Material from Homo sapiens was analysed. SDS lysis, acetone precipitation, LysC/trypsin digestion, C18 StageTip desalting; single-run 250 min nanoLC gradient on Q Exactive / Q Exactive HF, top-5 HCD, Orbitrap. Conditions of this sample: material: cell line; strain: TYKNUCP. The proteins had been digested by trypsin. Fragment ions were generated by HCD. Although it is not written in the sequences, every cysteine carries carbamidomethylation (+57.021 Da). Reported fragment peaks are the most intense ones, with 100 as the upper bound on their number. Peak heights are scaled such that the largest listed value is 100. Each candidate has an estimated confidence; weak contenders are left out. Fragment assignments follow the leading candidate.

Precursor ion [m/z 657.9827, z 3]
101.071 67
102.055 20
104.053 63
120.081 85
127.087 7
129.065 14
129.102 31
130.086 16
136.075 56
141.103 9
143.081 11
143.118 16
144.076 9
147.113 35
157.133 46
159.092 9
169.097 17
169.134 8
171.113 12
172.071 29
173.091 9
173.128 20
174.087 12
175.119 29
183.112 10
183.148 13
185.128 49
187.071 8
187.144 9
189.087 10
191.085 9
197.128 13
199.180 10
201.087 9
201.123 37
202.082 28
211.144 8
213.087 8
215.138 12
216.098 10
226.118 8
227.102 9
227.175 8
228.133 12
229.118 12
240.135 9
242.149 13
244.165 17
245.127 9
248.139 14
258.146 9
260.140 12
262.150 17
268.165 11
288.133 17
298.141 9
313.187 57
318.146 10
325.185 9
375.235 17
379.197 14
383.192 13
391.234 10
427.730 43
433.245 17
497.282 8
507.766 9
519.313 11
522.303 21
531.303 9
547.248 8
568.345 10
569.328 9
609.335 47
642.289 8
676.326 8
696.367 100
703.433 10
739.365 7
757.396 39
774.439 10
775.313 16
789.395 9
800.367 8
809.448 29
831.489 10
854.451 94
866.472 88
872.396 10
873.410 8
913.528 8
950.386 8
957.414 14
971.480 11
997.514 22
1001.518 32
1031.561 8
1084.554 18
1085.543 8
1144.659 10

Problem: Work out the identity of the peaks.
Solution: immonium Q 101.071 | immonium M 104.053 | immonium F 120.081 | a2 174.087 | y1 175.119 | b2 202.082 | int. GLS-18 240.135 | y2-17 245.127 | int. GLS 258.146 | y2 262.150 | y3 375.235 | y4 522.303 | y5 609.335 | b7-18 642.289 | y6 696.367 | b8 775.313 | y7 809.448 | y8 866.472 | y9 997.514 | y10 1084.554

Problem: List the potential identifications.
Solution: NSSQGSVDLSMGLSSFISR
Estimated confidence: very high

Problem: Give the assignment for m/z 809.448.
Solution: m/z 809.448 is y7: the last 7 residues (LSSFISR), charge 1+.

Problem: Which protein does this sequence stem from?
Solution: Forkhead box protein K1 (FOXK1, P85037), residues 128 to 146.